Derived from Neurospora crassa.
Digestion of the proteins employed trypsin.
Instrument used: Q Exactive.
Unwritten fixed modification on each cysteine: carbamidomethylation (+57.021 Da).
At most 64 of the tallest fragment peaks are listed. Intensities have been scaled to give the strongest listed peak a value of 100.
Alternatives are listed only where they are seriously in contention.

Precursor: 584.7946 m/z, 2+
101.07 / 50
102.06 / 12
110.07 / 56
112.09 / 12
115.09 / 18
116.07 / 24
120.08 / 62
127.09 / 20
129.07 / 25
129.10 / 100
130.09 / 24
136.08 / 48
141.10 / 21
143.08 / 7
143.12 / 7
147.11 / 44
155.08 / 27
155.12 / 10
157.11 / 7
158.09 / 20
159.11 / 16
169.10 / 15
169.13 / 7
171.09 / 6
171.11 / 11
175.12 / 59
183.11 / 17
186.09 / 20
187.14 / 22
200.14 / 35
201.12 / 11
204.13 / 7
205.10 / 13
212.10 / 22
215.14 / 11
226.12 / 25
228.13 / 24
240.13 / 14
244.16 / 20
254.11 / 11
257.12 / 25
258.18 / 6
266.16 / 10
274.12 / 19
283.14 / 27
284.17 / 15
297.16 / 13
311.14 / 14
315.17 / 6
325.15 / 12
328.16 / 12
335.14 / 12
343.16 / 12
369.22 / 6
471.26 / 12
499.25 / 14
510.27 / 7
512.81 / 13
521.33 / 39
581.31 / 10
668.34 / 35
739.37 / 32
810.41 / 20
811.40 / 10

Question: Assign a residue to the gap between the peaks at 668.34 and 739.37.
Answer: The residue matching the gap of 71.03 is alanine (A), residue mass 71.04.

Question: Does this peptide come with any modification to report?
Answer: No.

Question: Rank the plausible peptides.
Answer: {"FGGPAASAYATR": "90%"}

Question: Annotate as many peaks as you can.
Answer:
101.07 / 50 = unassigned
102.06 / 12 = unassigned
110.07 / 56 = unassigned
112.09 / 12 = R-NH3 immonium
115.09 / 18 = unassigned
116.07 / 24 = unassigned
120.08 / 62 = F immonium
127.09 / 20 = unassigned
129.07 / 25 = unassigned
129.10 / 100 = unassigned
130.09 / 24 = unassigned
136.08 / 48 = Y immonium
141.10 / 21 = unassigned
143.08 / 7 = unassigned
143.12 / 7 = unassigned
147.11 / 44 = unassigned
155.08 / 27 = unassigned
155.12 / 10 = unassigned
157.11 / 7 = y1-H2O
158.09 / 20 = y1-NH3
159.11 / 16 = unassigned
169.10 / 15 = unassigned
169.13 / 7 = unassigned
171.09 / 6 = unassigned
171.11 / 11 = unassigned
175.12 / 59 = y1
183.11 / 17 = unassigned
186.09 / 20 = unassigned
187.14 / 22 = unassigned
200.14 / 35 = unassigned
201.12 / 11 = unassigned
204.13 / 7 = unassigned
205.10 / 13 = b2
212.10 / 22 = internal GGP
215.14 / 11 = unassigned
226.12 / 25 = internal GPA
228.13 / 24 = unassigned
240.13 / 14 = internal PAA
244.16 / 20 = unassigned
254.11 / 11 = unassigned
257.12 / 25 = unassigned
258.18 / 6 = unassigned
266.16 / 10 = unassigned
274.12 / 19 = unassigned
283.14 / 27 = internal GGPA
284.17 / 15 = unassigned
297.16 / 13 = internal GPAA
311.14 / 14 = unassigned
315.17 / 6 = unassigned
325.15 / 12 = unassigned
328.16 / 12 = unassigned
335.14 / 12 = unassigned
343.16 / 12 = unassigned
369.22 / 6 = unassigned
471.26 / 12 = unassigned
499.25 / 14 = unassigned
510.27 / 7 = y4
512.81 / 13 = unassigned
521.33 / 39 = unassigned
581.31 / 10 = y5
668.34 / 35 = y6
739.37 / 32 = y7
810.41 / 20 = y8
811.40 / 10 = unassigned

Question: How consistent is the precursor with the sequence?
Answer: The m/z should be 584.7909 in theory, so the error is +6.3 ppm.

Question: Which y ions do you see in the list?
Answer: y1, y4, y5, y6, y7 and y8.

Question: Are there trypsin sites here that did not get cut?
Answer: No missed sites.

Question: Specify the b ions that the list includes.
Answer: b2.